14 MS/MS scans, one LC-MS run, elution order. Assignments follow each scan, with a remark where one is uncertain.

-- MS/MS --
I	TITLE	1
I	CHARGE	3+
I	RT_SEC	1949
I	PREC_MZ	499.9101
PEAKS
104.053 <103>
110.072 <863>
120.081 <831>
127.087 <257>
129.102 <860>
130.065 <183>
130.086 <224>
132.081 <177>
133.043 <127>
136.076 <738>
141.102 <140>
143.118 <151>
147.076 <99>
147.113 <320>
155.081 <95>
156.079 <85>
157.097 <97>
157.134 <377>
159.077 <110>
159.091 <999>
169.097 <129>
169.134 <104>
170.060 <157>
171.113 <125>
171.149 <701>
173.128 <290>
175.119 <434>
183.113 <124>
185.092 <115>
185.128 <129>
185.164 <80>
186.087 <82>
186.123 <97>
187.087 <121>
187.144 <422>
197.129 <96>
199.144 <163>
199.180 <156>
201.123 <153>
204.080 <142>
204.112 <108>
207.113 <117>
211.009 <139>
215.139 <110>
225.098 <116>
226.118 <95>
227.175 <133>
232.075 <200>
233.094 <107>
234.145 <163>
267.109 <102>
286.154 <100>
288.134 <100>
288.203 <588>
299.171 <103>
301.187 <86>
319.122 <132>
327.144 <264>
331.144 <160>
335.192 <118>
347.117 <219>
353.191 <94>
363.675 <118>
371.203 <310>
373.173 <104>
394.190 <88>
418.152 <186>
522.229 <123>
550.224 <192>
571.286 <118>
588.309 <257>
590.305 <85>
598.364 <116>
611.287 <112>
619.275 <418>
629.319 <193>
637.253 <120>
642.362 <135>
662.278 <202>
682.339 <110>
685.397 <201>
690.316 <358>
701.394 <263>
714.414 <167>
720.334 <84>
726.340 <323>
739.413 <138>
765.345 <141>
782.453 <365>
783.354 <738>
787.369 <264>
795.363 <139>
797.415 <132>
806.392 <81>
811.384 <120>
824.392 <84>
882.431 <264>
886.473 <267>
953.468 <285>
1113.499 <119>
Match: VVWC[Carbamidomethyl]AVGPEEHSK (99%)
PTMs: carbamidomethylation on C4
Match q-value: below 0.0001
Residues whose order the peaks leave open: V6-G7, P8-E10
Fragment assignments: immonium H at 110.072, y1-H2O at 129.102, y1-NH3 at 130.086, immonium C(cam) at 133.043, y1 at 147.113, immonium W at 159.091, a2 at 171.149, b2 at 199.144, y2 at 234.145, int(C[Carbamidomethyl]AV) at 331.144, y3-H2O at 353.191, y6++ at 363.675, y3 at 371.203, int(WC[Carbamidomethyl]A) at 418.152, y6 at 726.340, y7-H2O at 765.345, y8 at 882.431, y9 at 953.468, y10 at 1113.499

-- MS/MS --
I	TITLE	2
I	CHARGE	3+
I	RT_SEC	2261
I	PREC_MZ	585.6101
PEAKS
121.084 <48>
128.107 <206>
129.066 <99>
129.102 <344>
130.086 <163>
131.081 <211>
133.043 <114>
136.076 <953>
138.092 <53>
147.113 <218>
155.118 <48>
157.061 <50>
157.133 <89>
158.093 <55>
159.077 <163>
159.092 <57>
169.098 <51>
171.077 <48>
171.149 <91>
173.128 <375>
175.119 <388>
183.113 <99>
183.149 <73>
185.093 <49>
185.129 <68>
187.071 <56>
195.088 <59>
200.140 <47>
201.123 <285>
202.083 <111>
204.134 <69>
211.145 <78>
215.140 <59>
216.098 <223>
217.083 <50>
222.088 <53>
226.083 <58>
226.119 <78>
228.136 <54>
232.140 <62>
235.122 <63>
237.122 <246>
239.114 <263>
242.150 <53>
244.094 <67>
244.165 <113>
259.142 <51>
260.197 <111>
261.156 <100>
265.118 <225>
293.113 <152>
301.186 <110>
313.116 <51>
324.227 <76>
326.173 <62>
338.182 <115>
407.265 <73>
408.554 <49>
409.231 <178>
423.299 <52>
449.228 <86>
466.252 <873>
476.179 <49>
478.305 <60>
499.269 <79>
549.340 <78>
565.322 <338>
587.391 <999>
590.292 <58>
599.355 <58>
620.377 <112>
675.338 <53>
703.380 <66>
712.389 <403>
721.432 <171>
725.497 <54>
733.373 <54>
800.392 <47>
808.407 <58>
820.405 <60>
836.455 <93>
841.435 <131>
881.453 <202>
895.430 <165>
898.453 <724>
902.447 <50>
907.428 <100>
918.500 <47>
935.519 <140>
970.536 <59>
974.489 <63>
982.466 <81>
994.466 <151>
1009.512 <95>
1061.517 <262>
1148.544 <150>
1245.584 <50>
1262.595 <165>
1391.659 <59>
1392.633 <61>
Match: VTYENSYGEFVGPHR (99%)
PTMs: none
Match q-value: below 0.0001
Residues whose order the peaks leave open: V1-T2, Y3-E4, P13-H14
Fragment assignments: immonium Y at 136.076, y1-NH3 at 158.093, a2 at 173.128, y1 at 175.119, b2-H2O at 183.113, b2 at 201.123, y3 at 409.231, y4-NH3 at 449.228, y4 at 466.252, y5 at 565.322, y6 at 712.389, y7 at 841.435, y8 at 898.453, y9 at 1061.517, y10 at 1148.544, y11 at 1262.595

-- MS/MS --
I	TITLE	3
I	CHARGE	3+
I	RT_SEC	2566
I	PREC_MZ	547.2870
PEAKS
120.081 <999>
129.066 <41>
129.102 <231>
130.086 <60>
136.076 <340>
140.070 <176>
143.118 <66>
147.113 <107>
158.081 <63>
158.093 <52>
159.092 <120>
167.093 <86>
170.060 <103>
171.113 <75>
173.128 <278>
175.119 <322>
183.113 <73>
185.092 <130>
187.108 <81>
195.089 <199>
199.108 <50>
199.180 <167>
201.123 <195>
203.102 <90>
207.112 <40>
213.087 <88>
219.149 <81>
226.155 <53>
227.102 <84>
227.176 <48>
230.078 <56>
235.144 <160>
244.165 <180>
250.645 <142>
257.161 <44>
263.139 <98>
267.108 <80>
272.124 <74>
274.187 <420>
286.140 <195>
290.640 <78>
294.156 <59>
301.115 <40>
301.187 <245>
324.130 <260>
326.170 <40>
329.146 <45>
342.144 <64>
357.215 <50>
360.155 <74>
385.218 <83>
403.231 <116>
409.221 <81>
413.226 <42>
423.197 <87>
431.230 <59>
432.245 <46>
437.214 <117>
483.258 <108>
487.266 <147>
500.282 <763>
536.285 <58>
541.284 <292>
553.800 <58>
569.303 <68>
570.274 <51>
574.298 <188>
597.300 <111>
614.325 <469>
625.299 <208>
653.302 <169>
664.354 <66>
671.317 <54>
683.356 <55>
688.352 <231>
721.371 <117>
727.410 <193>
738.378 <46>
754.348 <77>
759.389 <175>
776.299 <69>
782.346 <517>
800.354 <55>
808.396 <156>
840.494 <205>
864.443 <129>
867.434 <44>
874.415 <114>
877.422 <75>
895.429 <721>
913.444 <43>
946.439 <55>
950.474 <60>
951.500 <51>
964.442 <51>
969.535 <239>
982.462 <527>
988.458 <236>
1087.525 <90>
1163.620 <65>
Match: ETFVGHELINPEVR (99%)
PTMs: none
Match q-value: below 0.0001
Residues whose order the peaks leave open: E1-V4
Fragment assignments: immonium F at 120.081, y1-NH3 at 158.093, int(GH-CO) at 167.093, y1 at 175.119, int(GH) at 195.089, int(PE-CO) at 199.108, int(LI-CO) at 199.180, a2 at 203.102, b2-H2O at 213.087, int(PE) at 227.102, int(LI) at 227.176, y4++ at 250.645, y2-NH3 at 257.161, int(HE) at 267.108, y2 at 274.187, int(VGH) at 294.156, int(GHE) at 324.130, int(PEV) at 326.170, b3-H2O at 360.155, y3-H2O at 385.218, y3 at 403.231, int(VGHE) at 423.197, int(GHEL) at 437.214, y4-NH3 at 483.258, y4 at 500.282, prec-H2O+++ at 541.284, y9++ at 553.800, y5-NH3 at 597.300, y5 at 614.325, b6-H2O at 653.302, b6 at 671.317, y6 at 727.410, b7-H2O at 782.346, b7 at 800.354, y7 at 840.494, b8-H2O at 895.429, b8 at 913.444, y8 at 969.535, y10 at 1163.620
Apparently also in the isolation window: ISSSFSWGPK, 2+, precursor 548.28. Ions: y1 at 147.113, b2 at 201.123, y2 at 244.165, y3 at 301.187, y4 at 487.266, y5 at 574.298, y6 at 721.371, y7 at 808.396, y9 at 982.462

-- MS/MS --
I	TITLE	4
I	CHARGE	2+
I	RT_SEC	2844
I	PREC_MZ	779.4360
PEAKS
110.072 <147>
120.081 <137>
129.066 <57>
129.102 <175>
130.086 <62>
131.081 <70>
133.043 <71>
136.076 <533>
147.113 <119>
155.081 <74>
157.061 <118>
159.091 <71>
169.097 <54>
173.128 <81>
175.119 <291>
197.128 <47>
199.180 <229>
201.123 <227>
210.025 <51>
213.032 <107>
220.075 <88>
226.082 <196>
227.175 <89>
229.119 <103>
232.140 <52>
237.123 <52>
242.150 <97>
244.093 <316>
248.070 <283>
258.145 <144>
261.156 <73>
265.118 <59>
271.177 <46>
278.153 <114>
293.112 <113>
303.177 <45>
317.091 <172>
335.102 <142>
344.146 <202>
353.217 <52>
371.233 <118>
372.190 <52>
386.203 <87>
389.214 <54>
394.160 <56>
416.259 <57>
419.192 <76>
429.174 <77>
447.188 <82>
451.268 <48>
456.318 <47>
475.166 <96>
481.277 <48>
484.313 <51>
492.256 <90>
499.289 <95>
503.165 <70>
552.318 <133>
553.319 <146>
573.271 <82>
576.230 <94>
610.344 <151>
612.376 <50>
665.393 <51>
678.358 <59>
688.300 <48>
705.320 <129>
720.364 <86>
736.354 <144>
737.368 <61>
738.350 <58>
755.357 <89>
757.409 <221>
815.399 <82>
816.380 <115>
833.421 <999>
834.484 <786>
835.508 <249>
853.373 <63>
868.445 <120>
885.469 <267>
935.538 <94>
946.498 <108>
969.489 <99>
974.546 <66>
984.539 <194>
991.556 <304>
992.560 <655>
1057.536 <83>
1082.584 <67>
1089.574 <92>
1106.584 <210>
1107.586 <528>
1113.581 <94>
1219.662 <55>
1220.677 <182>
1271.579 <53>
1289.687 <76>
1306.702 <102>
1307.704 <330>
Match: LISGIQLPPSYQNK (99%)
PTMs: none
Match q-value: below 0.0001
Residues whose order the peaks leave open: S3-G4, P9-Y11
Fragment assignments: y1-H2O at 129.102, y1-NH3 at 130.086, immonium Y at 136.076, y1 at 147.113, a2 at 199.180, b2 at 227.175, int(ISG) at 258.145, y2 at 261.156, b4-H2O at 353.217, b4 at 371.233, y3-NH3 at 372.190, int(SGIQ) at 386.203, y3 at 389.214, a5 at 456.318, b5 at 484.313, int(PPSYQ) at 573.271, b6 at 612.376, y6 at 736.354, y7-H2O at 815.399, y7-NH3 at 816.380, y7 at 833.421, y8 at 946.498, y9-NH3 at 1057.536

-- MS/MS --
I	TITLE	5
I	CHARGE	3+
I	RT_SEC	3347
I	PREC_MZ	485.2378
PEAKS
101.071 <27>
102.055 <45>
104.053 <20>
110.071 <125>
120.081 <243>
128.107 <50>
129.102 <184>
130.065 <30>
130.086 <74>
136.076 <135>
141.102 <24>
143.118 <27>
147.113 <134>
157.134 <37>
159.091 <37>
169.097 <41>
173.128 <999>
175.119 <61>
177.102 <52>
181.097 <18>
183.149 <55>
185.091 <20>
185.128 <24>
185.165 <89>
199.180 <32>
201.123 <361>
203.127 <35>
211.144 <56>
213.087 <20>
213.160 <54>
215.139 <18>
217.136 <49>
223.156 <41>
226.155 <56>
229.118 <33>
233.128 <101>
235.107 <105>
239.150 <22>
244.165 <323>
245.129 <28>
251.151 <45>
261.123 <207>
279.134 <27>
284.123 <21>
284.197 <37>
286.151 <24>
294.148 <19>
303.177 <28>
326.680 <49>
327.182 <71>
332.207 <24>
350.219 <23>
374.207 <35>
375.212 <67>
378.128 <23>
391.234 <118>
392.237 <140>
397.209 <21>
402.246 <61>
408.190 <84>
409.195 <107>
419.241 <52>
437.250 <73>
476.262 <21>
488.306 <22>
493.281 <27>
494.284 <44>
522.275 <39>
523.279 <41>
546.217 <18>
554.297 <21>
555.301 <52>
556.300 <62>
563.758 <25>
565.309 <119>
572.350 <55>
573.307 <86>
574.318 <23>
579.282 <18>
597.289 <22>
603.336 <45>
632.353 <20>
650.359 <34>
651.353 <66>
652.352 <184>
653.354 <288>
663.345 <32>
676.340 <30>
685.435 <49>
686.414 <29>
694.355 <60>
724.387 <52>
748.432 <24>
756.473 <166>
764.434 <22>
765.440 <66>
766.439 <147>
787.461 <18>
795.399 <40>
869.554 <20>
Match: DFDPALTEYVQR (90%)
PTMs: none
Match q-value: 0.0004
Residues whose order the peaks leave open: D1-D3, P4-A5
Fragment assignments: immonium Q at 101.071, immonium E at 102.055, immonium F at 120.081, immonium Y at 136.076, y1 at 175.119, a2 at 235.107, y2-NH3 at 286.151, y2 at 303.177, b3 at 378.128, y3 at 402.246, b5 at 546.217, y4 at 565.309, y5-H2O at 676.340, y5 at 694.355, y6 at 795.399

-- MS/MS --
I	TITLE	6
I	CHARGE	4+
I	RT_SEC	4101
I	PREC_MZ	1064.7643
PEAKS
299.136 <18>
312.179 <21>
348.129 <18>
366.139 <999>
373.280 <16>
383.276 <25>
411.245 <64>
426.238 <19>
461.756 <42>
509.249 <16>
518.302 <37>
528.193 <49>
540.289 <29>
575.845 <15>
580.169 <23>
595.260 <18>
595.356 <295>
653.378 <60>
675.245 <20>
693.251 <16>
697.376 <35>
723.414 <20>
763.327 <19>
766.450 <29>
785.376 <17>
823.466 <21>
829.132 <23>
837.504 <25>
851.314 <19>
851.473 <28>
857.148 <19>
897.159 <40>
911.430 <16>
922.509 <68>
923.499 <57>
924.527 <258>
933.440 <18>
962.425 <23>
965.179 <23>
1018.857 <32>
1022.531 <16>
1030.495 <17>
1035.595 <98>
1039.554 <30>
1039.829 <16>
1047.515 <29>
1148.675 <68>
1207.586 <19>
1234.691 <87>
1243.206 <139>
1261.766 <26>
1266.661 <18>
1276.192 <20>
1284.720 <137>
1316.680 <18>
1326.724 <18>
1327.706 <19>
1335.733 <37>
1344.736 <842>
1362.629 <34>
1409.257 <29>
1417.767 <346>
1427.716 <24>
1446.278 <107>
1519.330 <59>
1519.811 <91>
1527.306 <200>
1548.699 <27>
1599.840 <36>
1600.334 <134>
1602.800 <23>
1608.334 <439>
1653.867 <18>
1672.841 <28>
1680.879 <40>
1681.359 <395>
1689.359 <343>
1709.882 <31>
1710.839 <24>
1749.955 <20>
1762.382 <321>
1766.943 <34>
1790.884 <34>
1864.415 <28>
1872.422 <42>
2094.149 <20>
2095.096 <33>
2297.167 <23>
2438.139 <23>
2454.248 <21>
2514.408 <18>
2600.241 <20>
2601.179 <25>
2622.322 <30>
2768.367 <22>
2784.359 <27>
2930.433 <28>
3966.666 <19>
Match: not identified

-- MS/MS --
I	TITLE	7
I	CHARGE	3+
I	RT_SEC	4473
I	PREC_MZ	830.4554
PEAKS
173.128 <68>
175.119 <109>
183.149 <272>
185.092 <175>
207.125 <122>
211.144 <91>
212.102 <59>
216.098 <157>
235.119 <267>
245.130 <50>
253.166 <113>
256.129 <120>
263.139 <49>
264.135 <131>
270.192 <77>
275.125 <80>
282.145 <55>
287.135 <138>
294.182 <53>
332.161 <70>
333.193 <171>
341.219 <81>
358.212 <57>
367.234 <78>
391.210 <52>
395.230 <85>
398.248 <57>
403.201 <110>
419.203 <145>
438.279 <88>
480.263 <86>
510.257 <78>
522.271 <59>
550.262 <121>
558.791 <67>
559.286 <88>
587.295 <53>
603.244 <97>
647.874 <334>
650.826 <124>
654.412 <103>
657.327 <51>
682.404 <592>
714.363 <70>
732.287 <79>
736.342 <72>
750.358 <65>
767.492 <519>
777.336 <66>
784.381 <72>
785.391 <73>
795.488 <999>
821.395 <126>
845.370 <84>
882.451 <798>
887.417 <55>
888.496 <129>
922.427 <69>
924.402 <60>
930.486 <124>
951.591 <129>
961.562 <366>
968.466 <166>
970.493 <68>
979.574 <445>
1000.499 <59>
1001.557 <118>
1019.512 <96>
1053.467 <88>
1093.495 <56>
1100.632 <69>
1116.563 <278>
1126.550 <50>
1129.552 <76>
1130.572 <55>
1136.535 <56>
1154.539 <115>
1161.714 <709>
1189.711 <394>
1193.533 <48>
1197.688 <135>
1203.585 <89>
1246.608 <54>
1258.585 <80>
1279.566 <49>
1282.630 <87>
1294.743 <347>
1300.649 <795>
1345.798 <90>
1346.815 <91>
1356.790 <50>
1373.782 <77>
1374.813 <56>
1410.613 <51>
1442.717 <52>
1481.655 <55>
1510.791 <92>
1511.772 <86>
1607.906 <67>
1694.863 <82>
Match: LRPAPFIPSPIPSPHPAYAFWK (99%)
PTMs: none
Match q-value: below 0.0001
Residues whose order the peaks leave open: L1-R2, P3-A4, P5-F6, P8-S9, P10-I11, Y18-A19, W21-K22
Fragment assignments: b3-H2O++ at 175.119, int(IP-CO) at 183.149, int(PS) at 185.092, int(PH-CO) at 207.125, int(IP) at 211.144, int(PH) at 235.119, int(PF) at 245.130, b2-NH3 at 253.166, int(PSP-H2O) at 264.135, b2 at 270.192, int(PSP) at 282.145, int(PAY) at 332.161, y2 at 333.193, int(PFI) at 358.212, int(IPSP) at 395.230, b7++ at 398.248, int(PAYA) at 403.201, int(PSPH) at 419.203, b4 at 438.279, y3 at 480.263, y8++ at 510.257, int(PAYAF) at 550.262, y9++ at 558.791, int(PSPHPA) at 587.295, y11++ at 650.826, a6 at 654.412, b6 at 682.404, y5 at 714.363, int(PAYAFW) at 736.342, a7 at 767.492, y6 at 785.391, b7 at 795.488, y7 at 882.451, b17++ at 888.496, b9-H2O at 961.562, b9 at 979.574, y8 at 1019.512, y9 at 1116.563, a11 at 1161.714, b11 at 1189.711, y10 at 1203.585, y11-H2O at 1282.630, y11 at 1300.649, a13 at 1345.798, b13 at 1373.782, y13 at 1510.791, b15 at 1607.906, y15 at 1694.863

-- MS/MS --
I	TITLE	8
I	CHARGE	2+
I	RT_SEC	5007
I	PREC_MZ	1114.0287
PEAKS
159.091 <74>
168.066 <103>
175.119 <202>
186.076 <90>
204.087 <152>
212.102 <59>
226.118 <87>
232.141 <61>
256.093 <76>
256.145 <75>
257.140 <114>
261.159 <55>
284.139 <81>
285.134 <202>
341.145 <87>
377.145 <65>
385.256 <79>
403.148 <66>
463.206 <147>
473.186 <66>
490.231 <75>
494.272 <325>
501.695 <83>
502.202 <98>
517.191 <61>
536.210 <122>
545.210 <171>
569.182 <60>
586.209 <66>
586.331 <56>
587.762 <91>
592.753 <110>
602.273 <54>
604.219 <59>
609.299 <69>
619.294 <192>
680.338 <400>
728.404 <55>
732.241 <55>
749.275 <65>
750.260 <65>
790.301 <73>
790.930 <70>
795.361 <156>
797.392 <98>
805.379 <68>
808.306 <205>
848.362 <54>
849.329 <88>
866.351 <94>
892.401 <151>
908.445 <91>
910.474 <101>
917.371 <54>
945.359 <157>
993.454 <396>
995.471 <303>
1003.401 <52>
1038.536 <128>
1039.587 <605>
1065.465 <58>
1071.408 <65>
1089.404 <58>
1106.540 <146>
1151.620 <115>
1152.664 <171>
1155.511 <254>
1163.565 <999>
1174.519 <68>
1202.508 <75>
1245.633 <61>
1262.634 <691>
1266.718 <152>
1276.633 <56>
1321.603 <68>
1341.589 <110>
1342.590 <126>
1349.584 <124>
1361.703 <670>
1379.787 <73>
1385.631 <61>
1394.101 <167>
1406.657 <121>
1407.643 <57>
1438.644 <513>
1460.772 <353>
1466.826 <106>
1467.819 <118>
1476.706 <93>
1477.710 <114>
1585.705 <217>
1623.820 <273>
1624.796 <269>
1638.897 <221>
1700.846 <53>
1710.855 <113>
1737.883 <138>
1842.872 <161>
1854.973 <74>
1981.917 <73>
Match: DSAENSYVVVGITSWGVGC[Carbamidomethyl]AR (99%)
PTMs: carbamidomethylation on C19
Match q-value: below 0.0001
Residues whose order the peaks leave open: D1-E4, G16-V17, G18-C19
Fragment assignments: immonium W at 159.091, y1 at 175.119, b3-H2O at 256.093, b4 at 403.148, y4 at 463.206, b5 at 517.191, b6-H2O at 586.209, y6-NH3 at 602.273, b6 at 604.219, y6 at 619.294, b7-H2O at 749.275, b7-NH3 at 750.260, y7 at 805.379, b8-NH3 at 849.329, b8 at 866.351, y8 at 892.401, y9 at 993.454, y10 at 1106.540, y11 at 1163.565, y12 at 1262.634, y13 at 1361.703, y14 at 1460.772, y15 at 1623.820, y16 at 1710.855, b19 at 1981.917

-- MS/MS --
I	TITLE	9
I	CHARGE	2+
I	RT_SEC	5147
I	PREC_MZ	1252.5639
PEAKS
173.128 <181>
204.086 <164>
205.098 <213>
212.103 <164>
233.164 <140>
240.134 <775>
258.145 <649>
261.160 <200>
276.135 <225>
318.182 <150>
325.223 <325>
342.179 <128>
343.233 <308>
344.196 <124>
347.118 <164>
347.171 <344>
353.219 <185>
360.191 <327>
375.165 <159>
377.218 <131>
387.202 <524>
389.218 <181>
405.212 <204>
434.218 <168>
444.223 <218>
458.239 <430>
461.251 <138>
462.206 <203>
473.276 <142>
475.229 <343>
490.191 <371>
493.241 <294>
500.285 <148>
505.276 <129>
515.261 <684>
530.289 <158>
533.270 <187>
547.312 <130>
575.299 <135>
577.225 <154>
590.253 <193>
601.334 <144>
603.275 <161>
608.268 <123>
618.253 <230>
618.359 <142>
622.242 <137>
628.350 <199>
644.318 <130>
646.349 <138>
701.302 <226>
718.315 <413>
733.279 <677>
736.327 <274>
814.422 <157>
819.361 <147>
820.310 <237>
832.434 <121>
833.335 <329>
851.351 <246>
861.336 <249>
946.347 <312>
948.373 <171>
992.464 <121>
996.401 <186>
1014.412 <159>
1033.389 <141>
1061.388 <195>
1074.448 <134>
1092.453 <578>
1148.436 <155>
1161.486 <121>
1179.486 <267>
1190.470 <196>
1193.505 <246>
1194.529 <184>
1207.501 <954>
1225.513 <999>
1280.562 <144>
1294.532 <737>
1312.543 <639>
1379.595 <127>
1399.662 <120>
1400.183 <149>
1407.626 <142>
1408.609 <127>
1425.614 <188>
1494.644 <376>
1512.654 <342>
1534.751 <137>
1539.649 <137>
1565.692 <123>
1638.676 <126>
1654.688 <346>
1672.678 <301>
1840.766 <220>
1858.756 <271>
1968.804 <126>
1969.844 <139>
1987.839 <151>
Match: no reliable match

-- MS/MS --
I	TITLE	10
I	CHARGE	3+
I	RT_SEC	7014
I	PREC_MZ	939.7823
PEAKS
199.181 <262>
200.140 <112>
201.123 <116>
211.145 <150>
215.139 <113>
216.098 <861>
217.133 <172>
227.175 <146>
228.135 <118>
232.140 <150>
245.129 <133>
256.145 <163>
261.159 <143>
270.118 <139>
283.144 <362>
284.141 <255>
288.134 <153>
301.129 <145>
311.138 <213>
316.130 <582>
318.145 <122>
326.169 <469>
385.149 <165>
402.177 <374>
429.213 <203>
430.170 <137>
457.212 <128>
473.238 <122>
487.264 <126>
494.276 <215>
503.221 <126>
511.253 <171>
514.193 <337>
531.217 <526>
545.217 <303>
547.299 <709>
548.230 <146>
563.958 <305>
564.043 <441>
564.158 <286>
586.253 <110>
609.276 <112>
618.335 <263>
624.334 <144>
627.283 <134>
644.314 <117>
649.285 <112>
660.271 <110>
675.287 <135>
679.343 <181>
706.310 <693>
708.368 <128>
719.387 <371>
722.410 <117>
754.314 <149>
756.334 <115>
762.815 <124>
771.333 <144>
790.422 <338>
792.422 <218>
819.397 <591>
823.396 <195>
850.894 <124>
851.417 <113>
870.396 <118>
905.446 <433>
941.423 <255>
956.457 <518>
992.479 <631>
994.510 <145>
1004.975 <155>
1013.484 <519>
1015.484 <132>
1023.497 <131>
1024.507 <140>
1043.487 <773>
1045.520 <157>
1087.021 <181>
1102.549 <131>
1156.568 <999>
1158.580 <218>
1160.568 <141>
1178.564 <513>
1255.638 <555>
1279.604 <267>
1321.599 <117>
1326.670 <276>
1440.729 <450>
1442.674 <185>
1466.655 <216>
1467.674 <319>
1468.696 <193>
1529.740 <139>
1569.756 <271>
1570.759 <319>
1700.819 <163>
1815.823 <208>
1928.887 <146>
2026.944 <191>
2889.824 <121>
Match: not identified

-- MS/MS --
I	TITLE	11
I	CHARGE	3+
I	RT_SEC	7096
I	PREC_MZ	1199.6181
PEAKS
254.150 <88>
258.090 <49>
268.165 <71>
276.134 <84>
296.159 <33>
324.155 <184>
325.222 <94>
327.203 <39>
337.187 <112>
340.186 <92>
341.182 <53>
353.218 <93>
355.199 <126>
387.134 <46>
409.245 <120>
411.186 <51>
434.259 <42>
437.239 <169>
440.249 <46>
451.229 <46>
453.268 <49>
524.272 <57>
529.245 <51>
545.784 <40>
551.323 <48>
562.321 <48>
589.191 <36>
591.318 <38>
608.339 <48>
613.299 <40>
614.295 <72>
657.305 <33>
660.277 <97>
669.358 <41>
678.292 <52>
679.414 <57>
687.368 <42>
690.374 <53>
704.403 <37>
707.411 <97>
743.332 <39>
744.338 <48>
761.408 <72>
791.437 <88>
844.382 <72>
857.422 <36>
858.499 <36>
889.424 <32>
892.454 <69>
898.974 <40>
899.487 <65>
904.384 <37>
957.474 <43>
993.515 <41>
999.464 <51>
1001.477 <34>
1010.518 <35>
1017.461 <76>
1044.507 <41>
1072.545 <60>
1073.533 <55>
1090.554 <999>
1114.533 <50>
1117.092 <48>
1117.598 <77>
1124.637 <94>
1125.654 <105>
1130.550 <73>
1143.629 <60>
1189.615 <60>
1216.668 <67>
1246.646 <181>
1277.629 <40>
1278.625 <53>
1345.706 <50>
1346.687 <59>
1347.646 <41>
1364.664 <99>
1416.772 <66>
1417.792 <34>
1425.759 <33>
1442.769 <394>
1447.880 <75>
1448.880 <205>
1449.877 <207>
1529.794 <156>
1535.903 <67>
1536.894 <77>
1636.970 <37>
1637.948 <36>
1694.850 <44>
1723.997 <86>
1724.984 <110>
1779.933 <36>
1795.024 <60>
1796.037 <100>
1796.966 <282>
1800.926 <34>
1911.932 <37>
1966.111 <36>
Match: ELFQC[Carbamidomethyl]PELLFSPPEIPGLSPVGVPTMAQQSLSK (99%)
PTMs: carbamidomethylation on C5
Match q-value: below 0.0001
Residues whose order the peaks leave open: E1-C5, P6-E7, P12-I15, P16-L18, S30-K33
Fragment assignments: int(PVG) at 254.150, int(C[Carbamidomethyl]P) at 258.090, int(IPG) at 268.165, int(FQ) at 276.134, int(PPE) at 324.155, int(PEL) at 340.186, int(SPVG) at 341.182, int(PVGV) at 353.218, int(PGLS) at 355.199, int(C[Carbamidomethyl]PE) at 387.134, int(SPPE) at 411.186, y4 at 434.259, int(PPEI) at 437.239, int(PELL) at 453.268, int(PTMAQ) at 529.245, y10++ at 545.784, y5 at 562.321, int(PTMAQQ) at 657.305, b5-H2O at 660.277, b5 at 678.292, int(PELLFS) at 687.368, y6 at 690.374, y7 at 761.408, y8 at 892.454, y18++ at 898.974, b7 at 904.384, y9 at 993.515, b8-H2O at 999.464, b8 at 1017.461, y10-H2O at 1072.545, y10-NH3 at 1073.533, y10 at 1090.554, y22++ at 1117.092, y22++ isotope at 1117.598, b9 at 1130.550, y11 at 1189.615, y12 at 1246.646, b10 at 1277.629, b10 isotope at 1278.625, y13 at 1345.706, b11-NH3 at 1347.646, b11 at 1364.664, y14-NH3 at 1425.759, y14 at 1442.769, y15 at 1529.794, y18-NH3 at 1779.933, y18 at 1796.966

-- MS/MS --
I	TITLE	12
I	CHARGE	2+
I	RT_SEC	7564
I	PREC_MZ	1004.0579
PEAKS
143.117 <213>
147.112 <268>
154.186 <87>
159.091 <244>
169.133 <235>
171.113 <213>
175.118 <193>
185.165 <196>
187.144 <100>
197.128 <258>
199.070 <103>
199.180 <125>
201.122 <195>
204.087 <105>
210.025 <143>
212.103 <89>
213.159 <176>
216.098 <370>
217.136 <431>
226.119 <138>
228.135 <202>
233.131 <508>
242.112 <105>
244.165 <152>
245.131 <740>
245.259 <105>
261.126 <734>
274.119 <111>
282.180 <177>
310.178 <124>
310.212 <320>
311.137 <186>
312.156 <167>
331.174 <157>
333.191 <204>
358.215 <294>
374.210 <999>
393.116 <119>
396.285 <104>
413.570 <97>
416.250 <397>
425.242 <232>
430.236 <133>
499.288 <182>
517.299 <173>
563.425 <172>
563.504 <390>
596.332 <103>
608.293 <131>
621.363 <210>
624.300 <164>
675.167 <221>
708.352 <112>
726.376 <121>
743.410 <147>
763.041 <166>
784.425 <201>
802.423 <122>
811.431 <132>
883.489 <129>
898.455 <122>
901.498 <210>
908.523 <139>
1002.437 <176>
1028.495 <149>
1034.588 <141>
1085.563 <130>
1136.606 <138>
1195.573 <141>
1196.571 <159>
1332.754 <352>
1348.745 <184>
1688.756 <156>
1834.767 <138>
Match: unassigned

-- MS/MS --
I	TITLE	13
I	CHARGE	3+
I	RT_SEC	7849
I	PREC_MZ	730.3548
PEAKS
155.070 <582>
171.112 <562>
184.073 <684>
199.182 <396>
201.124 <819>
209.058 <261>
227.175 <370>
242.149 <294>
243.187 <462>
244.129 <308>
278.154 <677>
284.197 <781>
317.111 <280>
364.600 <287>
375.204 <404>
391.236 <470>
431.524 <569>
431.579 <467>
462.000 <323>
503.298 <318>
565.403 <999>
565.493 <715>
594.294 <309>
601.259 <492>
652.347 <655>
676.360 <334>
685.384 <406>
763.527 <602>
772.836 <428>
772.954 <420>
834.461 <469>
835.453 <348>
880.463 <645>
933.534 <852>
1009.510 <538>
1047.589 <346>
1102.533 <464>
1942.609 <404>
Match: no confident match

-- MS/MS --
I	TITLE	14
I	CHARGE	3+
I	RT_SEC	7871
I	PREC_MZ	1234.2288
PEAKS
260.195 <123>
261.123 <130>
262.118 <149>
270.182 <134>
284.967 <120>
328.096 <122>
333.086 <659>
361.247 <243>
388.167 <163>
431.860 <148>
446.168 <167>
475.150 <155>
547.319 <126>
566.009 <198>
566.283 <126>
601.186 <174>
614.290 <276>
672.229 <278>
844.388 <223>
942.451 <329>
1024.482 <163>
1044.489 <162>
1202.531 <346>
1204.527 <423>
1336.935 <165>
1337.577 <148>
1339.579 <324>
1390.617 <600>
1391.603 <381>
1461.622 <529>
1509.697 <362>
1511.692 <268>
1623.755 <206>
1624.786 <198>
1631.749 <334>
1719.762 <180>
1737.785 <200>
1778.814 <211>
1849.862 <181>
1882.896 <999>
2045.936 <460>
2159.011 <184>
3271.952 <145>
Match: no confident match

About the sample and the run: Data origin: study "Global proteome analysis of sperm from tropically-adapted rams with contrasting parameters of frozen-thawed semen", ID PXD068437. Organism: Ovis aries. Experimental condition: strain: hair sheep. The proteins had been digested by trypsin. The mass spectrometer used for acquisition was Q Exactive Plus.